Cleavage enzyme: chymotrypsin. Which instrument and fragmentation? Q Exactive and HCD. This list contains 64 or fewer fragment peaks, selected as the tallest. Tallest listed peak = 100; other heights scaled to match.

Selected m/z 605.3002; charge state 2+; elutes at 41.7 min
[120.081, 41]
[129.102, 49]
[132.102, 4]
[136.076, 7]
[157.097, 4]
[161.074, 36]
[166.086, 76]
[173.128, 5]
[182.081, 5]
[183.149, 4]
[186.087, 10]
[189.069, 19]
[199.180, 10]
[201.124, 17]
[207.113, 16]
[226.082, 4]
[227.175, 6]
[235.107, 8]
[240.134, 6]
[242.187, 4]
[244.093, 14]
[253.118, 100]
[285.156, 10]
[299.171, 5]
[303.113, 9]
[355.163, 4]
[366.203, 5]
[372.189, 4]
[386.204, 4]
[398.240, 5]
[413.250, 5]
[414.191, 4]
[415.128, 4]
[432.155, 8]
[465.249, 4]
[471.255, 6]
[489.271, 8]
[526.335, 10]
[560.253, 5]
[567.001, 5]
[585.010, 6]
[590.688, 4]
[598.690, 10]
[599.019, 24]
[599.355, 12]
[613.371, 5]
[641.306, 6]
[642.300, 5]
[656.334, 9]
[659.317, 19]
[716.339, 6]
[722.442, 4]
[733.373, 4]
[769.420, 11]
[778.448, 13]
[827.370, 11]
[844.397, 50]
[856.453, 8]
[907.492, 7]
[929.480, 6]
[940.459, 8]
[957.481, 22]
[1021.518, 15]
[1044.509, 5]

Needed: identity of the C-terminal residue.
Phenylalanine, symbol F.

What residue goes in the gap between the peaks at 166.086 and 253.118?
The step is 87.032; serine (S) has residue mass 87.032 and matches it.

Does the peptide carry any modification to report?
No reportable modification.

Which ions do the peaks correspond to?
120.081 = immonium F, 129.102 = int. VG-CO, 157.097 = int. VG, 161.074 = a2, 166.086 = y1, 173.128 = int. IS-CO, 186.087 = int. GQ, 189.069 = b2, 201.124 = int. IS, 226.082 = int. NE-H2O, 235.107 = y2-H2O, 244.093 = int. NE, 253.118 = y2, 285.156 = int. VGQ, 299.171 = int. GQI, 303.113 = b3, 366.203 = y3, 372.189 = int. NEK, 386.204 = int. GQIS, 398.240 = int. VGQI, 413.250 = int. KVGQ, 414.191 = b8-NH3(2+), 415.128 = b4-NH3, 432.155 = b4, 471.255 = int. NEKV, 560.253 = b5, 641.306 = b6-H2O, 659.317 = b6, 716.339 = b7, 778.448 = y7, 827.370 = b8-NH3, 844.397 = b8, 907.492 = y8, 940.459 = b9-NH3, 957.481 = b9, 1044.509 = b10

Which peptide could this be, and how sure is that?
GMNEKVGQISF, probability 0.99

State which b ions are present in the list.
b2, b3, b4, b5, b6, b7, b8, b9 and b10.